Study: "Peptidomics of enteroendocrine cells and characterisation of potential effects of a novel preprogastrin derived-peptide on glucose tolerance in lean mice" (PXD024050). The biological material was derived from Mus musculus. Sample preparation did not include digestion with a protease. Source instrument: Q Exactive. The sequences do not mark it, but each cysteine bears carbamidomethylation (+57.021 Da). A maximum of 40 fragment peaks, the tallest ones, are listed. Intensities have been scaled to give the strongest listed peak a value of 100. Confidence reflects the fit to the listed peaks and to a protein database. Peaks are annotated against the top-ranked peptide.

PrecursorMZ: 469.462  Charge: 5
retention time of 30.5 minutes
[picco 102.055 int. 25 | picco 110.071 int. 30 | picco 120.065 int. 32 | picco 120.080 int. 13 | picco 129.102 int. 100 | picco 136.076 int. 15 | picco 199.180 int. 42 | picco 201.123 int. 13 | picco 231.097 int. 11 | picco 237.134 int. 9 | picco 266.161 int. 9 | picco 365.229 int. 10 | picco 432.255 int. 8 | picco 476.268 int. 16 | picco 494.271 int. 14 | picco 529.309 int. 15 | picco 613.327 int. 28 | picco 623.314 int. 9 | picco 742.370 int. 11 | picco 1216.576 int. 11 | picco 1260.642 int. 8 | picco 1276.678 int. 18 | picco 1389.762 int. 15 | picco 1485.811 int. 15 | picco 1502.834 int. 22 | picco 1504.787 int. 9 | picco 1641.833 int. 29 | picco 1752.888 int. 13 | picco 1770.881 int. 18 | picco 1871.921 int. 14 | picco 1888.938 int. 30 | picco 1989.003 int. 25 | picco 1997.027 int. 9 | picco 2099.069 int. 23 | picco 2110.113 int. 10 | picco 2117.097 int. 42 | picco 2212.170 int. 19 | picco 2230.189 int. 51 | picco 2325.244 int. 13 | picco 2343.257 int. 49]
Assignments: 120.07 [y(1)+], 476.27 [y(4)+], 613.33 [y(5)+], 742.37 [y(6)+], 1752.89 [y(15)+], 1989.00 [y(17)+], 2117.10 [y(18)+], 2230.19 [y(19)+], 1502.83 [b(13)+], 102.06 [y(1)-H2O+], 231.10 [y(2)-H2O+], 1871.92 [y(16)-H2O+], 2212.17 [y(19)-H2O+], 1485.81 [b(13)-NH3+], 199.18 [a(2)+], 2343.26 [prec+], 237.13 [internal VH], 266.16 [internal HK], 365.23 [internal KVH], 494.27 [internal HLDK], 110.07 [immonium H]
Candidate: LIKVHLDKAQQNNVEHKVET
Est. probability: 90%
Modifications: none | Molecular formula: C102H171N31O32 | Intensity explained: 57% | Bonds covered: 9 of 19 | Taxon: Mus musculus | Measured neutral mass: 2342.274 Da